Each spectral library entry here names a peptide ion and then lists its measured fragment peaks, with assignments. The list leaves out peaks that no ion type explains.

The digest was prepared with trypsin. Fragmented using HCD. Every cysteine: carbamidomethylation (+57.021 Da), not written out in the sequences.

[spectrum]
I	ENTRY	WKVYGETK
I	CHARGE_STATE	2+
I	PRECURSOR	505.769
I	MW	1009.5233
     peak_mz       Height   assignment
--------------------------------------
     129.102        100.0      y1-H2O+
     130.086         19.4      y1-NH3+
     136.076         16.6       imm. Y
     147.113         15.6          y1+
     159.091         26.2       imm. W
     248.160         13.2          y2+
     298.154         16.5      b2-NH3+
     434.223         11.2          y4+
     597.288         16.6          y5+
     696.355         23.1          y6+
     824.448         12.2          y7+
Confidence in the match: high

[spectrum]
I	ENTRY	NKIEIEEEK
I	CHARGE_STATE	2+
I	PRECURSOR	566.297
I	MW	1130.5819
     peak_mz       Height   assignment
--------------------------------------
     129.102        100.0      y1-H2O+
     130.086         22.6      y1-NH3+
     147.113         22.0          y1+
     226.119         25.3      b2-NH3+
     243.143         22.8          b2+
     258.144         13.5      y2-H2O+
     276.155         14.3          y2+
     291.165          7.8     b5-NH3++
     356.228         14.5          b3+
     534.238         11.3          y4+
     557.785          8.7 precursor-NH3++
     647.328         12.9          y5+
     727.387          7.5          b6+
     758.363          6.7      y6-H2O+
     776.366         28.1          y6+
     889.451         40.7          y7+
Confidence in the match: high